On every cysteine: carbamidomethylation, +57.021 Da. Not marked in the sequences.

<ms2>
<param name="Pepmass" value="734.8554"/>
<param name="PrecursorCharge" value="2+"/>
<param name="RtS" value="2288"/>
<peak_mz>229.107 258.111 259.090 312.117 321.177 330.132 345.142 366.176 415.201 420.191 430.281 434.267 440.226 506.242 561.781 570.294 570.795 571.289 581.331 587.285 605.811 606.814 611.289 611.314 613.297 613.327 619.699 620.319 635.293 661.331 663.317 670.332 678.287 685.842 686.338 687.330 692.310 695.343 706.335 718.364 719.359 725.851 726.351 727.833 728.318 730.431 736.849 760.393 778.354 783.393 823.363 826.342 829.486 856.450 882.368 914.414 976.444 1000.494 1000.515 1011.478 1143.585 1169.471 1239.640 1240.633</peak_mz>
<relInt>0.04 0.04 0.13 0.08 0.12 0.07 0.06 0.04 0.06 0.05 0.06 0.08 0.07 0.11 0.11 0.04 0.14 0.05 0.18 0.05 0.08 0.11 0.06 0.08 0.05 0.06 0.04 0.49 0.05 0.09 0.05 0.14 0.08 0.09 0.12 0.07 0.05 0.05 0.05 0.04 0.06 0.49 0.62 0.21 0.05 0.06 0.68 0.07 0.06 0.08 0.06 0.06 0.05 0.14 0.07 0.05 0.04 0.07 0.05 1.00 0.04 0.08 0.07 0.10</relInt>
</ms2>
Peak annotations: 321.177 y3; 434.267 y4; 581.331 y5; 783.393 y7; 914.414 y8; 1011.478 y9; 506.242 y9++; 570.294 y10++; 605.811 y11++; 670.332 y12++; 259.090 b2; 330.132 b3; 561.781 y10-NH3++; 661.331 y12-H2O++; 312.117 b3-H2O; 725.851 parent-H2O++; 726.351 parent-NH3++
Rank 1: EEAKPMSDFLSSK (prob. 99%)
Modified residues: none
Elemental formula: C63H101N15O23S
Calculated mass: 1467.6915 Da
Error: +3.2 ppm
Bond coverage: 9 of 12
Measured neutral mass: 1467.696 Da
Residues whose order the peaks leave open: S7-D8, S11-K13

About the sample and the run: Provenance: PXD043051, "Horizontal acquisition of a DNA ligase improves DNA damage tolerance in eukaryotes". Species sampled: Adineta vaga. Experimental condition: material: whole animal soluble protein extract. Digestion enzyme: trypsin. Spectrometer: timsTOF Pro.